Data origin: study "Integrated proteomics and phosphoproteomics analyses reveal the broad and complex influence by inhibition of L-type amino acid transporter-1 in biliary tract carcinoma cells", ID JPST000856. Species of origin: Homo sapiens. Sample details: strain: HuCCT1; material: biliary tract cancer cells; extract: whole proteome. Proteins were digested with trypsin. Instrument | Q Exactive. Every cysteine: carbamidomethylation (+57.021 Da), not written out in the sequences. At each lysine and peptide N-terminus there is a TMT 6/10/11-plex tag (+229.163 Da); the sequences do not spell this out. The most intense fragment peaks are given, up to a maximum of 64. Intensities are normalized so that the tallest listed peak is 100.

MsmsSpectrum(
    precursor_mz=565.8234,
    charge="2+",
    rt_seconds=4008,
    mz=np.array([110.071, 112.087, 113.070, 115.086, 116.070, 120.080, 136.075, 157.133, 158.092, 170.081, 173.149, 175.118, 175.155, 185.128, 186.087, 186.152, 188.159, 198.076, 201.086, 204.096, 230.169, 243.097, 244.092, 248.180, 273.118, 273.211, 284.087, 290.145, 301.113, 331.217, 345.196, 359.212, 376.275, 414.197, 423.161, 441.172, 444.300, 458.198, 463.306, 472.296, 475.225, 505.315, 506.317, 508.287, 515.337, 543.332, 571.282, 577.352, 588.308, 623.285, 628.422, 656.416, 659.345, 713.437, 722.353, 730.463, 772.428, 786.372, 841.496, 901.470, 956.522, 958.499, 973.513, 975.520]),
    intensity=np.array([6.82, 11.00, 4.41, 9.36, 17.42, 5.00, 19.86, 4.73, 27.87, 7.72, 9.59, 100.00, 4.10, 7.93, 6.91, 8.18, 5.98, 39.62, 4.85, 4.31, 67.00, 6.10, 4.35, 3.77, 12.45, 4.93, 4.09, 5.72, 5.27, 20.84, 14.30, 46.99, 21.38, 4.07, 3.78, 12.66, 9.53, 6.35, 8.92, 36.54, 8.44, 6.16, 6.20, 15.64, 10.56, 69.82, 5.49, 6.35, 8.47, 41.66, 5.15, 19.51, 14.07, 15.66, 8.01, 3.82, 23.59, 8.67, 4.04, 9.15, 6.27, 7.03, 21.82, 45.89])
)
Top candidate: ELALGQDR, 99%
Mods: only the fixed ones | Share of listed intensity explained: 58% | Neutral mass: 1129.632 Da
Peak labels: 112.087 imm R-NH3, 157.133 internal LA-CO, 158.092 y1-NH3, 175.118 y1, 185.128 internal LA, 186.087 internal GQ, 230.169 cleaved tag, 244.092 internal QD, 273.118 y2-NH3, 290.145 y2, 301.113 internal GQD, 331.217 a1, 359.212 b1, 414.197 internal LGQD, 444.300 a2, 458.198 y4-NH3, 472.296 b2, 475.225 y4, 515.337 a3, 543.332 b3, 571.282 y5-NH3, 588.308 y5, 628.422 a4, 656.416 b4, 659.345 y6, 713.437 b5, 772.428 y7, 841.496 b6, 956.522 b7